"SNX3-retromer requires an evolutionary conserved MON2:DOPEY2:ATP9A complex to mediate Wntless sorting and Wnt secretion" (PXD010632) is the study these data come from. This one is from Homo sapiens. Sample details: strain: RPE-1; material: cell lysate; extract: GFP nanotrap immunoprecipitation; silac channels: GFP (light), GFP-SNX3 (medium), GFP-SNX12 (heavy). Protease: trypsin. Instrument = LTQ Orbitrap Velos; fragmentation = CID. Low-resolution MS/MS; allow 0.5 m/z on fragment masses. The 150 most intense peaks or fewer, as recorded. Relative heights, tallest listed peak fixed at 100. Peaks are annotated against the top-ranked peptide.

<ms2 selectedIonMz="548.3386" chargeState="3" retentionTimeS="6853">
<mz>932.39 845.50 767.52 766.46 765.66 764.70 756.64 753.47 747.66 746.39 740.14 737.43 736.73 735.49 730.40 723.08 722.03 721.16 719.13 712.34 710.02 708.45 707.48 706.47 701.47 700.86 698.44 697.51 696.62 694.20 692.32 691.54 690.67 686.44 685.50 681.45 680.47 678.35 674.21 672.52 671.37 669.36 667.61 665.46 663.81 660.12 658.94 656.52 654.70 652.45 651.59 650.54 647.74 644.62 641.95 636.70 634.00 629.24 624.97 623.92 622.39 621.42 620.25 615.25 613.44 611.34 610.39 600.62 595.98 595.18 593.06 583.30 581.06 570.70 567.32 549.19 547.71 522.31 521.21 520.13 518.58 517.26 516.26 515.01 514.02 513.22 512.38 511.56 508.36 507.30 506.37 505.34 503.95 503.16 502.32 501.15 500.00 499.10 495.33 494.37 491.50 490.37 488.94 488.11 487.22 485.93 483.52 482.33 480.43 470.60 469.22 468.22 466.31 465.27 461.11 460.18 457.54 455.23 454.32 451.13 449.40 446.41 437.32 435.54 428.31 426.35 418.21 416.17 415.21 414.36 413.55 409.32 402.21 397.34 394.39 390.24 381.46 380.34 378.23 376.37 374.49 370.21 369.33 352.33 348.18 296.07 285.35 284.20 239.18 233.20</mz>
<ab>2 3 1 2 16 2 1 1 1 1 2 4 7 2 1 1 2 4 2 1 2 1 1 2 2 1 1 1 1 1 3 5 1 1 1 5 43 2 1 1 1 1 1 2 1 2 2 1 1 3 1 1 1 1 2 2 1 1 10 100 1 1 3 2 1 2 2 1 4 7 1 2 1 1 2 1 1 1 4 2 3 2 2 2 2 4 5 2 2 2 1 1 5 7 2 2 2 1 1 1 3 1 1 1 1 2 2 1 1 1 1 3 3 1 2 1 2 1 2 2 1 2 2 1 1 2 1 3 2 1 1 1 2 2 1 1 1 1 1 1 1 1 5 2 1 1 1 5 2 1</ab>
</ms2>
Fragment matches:
691.54: y6
446.41: y8(2+)
623.92: y12(2+)
680.47: y13(2+)
765.66: y15(2+)
284.20: b3
397.34: b4
454.32: b5
Interpretation: LGLLGLANSLAIEGR[+10.0083]K[+8.0142]
Reliability: 0.99
Not ruled out: -
Modified residues: a heavy SILAC label on R15 and a heavy SILAC label on K16
Molecular formula: C60[13C]12H129N15[15N]6O21
Theoretical neutral mass: 1641.9897 Da
Error: +2.6 ppm
Cleavages seen: 6 of 15
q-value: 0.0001
Species: Homo sapiens
Observed mass: 1641.994 Da